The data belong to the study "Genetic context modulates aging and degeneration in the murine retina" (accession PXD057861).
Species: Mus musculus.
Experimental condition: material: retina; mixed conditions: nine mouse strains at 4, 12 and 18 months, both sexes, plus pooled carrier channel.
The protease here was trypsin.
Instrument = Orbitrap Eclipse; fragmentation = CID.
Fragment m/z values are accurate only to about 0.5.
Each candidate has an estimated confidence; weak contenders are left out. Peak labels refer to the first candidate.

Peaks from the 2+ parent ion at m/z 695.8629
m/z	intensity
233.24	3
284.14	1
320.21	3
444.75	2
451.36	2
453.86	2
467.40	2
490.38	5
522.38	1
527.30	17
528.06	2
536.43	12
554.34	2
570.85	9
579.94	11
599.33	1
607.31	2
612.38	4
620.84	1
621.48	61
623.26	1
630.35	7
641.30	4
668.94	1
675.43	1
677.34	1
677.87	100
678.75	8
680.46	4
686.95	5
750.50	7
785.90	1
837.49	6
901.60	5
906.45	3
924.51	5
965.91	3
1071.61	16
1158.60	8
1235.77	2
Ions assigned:
y2+: 233.24
y3+: 320.21
y4+: 467.40
y5+: 554.34
y6+: 641.30
y8+: 901.60
b2+: 490.38
b4+: 750.50
b5+: 837.49
b6+: 924.51
b7+: 1071.61
b8+: 1158.60
b6-H2O+: 906.45
y5-H2O+ or b7++: 536.43
p-H2O++: 686.95
Candidate peptides: {"[+304.2071]-ANPYSSFSTL": "99%"}
Modifications: a TMTpro tag on the N-terminus
Formula: C57[13C]7H96N12[15N]2O20
Share of listed intensity explained: 26%
Backbone bonds with an ion: 6 of 9
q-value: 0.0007
Termini: one end was not made by the enzyme
Residues the ladder does not order: A1-N2, P3-Y4, T9-L10